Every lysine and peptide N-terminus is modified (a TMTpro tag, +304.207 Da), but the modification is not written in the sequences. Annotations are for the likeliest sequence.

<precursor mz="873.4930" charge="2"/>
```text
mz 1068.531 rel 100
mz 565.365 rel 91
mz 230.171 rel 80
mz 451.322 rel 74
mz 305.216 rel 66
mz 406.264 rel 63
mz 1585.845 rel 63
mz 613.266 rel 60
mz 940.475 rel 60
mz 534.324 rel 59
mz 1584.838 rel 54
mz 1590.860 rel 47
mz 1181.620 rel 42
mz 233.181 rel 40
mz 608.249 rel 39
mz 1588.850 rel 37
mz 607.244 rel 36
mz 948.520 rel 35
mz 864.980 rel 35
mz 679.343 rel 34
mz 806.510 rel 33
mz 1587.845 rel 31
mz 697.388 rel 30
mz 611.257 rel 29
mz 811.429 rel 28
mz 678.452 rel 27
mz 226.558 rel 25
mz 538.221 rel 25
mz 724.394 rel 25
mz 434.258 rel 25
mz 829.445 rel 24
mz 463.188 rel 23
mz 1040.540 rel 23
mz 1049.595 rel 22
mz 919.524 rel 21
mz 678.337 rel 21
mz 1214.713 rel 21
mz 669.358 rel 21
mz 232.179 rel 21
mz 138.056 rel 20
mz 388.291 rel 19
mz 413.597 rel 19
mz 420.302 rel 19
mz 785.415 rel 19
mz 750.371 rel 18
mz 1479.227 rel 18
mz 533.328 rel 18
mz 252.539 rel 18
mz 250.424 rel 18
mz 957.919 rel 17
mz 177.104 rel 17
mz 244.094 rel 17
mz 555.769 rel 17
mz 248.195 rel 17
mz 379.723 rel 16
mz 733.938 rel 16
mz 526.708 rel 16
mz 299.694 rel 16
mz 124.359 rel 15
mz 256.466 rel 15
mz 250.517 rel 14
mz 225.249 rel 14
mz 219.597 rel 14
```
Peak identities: [(1068.53, "b6"), (565.37, "y2"), (451.32, "y1"), (305.22, "cleaved tag"), (406.26, "b1"), (940.48, "b5"), (534.32, "b2"), (1181.62, "b7"), (864.98, "p-NH3^2+"), (806.51, "y4"), (697.39, "b3"), (811.43, "b4"), (678.45, "y3"), (1040.54, "a6"), (1049.60, "y6")]
Candidates, best first:
1. TQYNEQINK: 0.99
Mods: only the fixed ones
Error: +6.3 ppm
Bonds covered: 8 of 8
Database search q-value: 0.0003
Protein match: E3 ubiquitin-protein ligase DZIP3 (Dzip3, Q7TPV2)
Taxon: Mus musculus

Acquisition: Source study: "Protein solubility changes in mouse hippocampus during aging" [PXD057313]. Sample source (organism): Mus musculus. Cleaved with trypsin. The spectra come from Orbitrap Exploris 480, and fragmentation was by HCD.